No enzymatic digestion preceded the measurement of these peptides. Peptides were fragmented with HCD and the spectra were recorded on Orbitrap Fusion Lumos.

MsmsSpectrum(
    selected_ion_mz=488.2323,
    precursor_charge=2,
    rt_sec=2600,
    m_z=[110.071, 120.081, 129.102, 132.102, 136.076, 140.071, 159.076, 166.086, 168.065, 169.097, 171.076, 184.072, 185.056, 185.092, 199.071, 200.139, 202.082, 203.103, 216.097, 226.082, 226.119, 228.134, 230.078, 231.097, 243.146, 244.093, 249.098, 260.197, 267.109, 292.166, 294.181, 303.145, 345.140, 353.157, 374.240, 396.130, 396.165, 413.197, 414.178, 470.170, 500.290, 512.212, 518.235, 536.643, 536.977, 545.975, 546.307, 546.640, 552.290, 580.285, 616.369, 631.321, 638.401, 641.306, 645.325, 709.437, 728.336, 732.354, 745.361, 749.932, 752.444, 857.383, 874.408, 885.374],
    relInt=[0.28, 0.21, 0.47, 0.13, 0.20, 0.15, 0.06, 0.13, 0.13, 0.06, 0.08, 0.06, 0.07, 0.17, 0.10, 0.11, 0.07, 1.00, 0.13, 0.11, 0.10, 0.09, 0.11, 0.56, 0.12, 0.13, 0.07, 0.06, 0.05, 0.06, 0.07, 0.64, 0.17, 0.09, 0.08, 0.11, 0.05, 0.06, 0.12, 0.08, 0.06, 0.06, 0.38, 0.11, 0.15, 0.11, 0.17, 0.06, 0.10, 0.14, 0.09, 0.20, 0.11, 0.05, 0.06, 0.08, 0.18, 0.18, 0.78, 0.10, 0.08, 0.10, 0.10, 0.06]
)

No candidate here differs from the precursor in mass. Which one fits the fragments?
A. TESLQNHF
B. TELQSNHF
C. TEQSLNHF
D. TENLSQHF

Candidate D. b and y ion matches: 5 for A, 5 for B, 5 for C and 8 for D.

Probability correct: 0.99
Peak annotations: 203.10 a2 | 745.36 y6 | 303.15 y2 | 231.10 b2 | 518.24 y4 | 110.07 imm(H) | 120.08 imm(F) | 631.32 y5 | 728.34 y6-NH3 | 345.14 b3 | 216.10 internal SQ | 244.09 internal EN | 166.09 y1 | 414.18 y3-NH3 | 200.14 internal NL-CO | 226.08 internal EN-H2O | 857.38 y7-NH3 | 874.41 y7 | 353.16 internal SQH | 228.13 internal NL